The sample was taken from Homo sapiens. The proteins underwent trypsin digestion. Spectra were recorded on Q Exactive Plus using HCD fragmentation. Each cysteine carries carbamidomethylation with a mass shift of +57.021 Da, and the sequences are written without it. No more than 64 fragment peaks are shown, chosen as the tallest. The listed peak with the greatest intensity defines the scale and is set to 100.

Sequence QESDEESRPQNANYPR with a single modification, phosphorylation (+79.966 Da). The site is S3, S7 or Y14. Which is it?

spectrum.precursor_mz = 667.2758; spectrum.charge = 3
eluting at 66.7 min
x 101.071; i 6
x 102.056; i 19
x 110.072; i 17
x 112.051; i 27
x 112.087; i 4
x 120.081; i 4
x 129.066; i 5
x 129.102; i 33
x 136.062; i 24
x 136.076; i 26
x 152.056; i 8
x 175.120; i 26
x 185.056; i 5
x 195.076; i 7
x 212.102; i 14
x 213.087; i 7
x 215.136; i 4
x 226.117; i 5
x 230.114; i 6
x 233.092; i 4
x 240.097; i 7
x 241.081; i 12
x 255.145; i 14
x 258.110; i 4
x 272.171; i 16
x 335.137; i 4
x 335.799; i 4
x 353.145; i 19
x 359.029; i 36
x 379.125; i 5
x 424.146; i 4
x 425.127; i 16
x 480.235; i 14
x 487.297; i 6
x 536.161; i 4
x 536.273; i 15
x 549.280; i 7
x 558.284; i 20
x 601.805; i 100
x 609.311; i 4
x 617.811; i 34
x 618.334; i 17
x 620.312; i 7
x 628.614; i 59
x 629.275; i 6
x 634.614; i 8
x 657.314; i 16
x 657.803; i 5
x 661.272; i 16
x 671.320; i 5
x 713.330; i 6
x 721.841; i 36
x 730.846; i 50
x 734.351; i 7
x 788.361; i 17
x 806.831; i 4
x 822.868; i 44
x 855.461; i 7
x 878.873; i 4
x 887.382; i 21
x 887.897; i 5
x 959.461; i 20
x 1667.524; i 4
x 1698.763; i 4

It sits on S3: QES[Phospho]DEESRPQNANYPR. The ions y10^2 at 601.805, y12^2 at 730.846 and y13^2 at 788.361 fit S3 and not S7. Checked against y9^2 at 558.284, y10^2 at 601.805 and y12^2 at 730.846: S3 fits, no fit for Y14.

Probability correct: 99%
Fragment annotation: a1 (101.071); imm. E (102.056); imm. R-17 (112.087); imm. Y (136.076); y1 (175.120); int. PQ (226.117); a2 (230.114); b2-18 (240.097); b2-17 (241.081); y2-17 (255.145); b2 (258.110); y2 (272.171); y8^2 (480.235); y4 (549.280); y9^2 (558.284); y10^2 (601.805); y5 (620.312); p-98^3 (634.614); y11-18^2 (657.314); y11-17^2 (657.803); p-18^3 (661.272); y12-18^2 (721.841); y12^2 (730.846); y6 (734.351); y13^2 (788.361); y14-98^2 (822.868); y15-98^2 (887.382); y8 (959.461)